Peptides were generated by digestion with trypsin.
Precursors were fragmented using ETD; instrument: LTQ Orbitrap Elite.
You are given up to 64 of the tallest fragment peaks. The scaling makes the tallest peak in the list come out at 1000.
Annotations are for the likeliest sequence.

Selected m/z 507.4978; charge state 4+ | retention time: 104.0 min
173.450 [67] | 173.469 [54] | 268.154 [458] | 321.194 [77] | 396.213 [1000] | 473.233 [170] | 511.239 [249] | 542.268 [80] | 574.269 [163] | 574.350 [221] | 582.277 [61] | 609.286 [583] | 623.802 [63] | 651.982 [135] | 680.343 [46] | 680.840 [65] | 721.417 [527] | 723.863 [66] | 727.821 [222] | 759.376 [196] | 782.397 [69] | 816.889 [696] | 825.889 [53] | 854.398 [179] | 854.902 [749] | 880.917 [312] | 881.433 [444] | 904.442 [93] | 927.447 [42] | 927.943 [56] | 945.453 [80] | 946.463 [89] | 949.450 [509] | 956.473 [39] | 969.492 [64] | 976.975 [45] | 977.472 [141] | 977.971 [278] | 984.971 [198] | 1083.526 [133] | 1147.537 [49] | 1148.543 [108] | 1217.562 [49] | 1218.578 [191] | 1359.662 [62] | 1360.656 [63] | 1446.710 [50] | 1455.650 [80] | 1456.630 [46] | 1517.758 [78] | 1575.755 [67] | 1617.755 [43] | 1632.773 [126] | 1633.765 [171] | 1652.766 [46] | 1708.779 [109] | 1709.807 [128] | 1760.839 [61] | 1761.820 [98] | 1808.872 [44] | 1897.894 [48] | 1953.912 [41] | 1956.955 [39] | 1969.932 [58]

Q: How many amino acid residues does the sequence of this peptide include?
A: Residue count: 17.

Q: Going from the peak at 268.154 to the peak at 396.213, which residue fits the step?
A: The gap comes to 128.059. The residue that fits is glutamine (Q), residue mass 128.059.

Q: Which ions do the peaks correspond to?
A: [(268.154, "z2"), (396.213, "z3"), (511.239, "z4"), (582.277, "z5"), (782.397, "z7"), (945.453, "z8"), (473.233, "z8^2+"), (1147.537, "z10"), (574.269, "z10^2+"), (727.821, "z12^2+"), (854.398, "z14^2+"), (1953.912, "z16"), (977.472, "z16^2+"), (651.982, "z16^3+"), (321.194, "c3"), (574.350, "c5"), (721.417, "c6"), (1083.526, "c9"), (542.268, "c9^2+"), (623.802, "c10^2+"), (1359.662, "c11"), (680.343, "c11^2+"), (1446.710, "c12"), (723.863, "c12^2+"), (1517.758, "c13"), (759.376, "c13^2+"), (1632.773, "c14"), (816.889, "c14^2+"), (1760.839, "c15"), (880.917, "c15^2+"), (1897.894, "c16"), (949.450, "c16^2+"), (946.463, "z8+H"), (1148.543, "z10+H"), (1455.650, "z12+H"), (680.840, "c11^2+ isotope"), (977.971, "z16^2+ isotope"), (1360.656, "c11 isotope"), (1633.765, "c14 isotope")]

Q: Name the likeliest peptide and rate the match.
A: GFVRPFC[Carbamidomethyl]MAYISADQHK [99%]

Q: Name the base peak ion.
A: The annotation at m/z 396.213 is z3, which stands for the last 3 residues (QHK), charge 1+.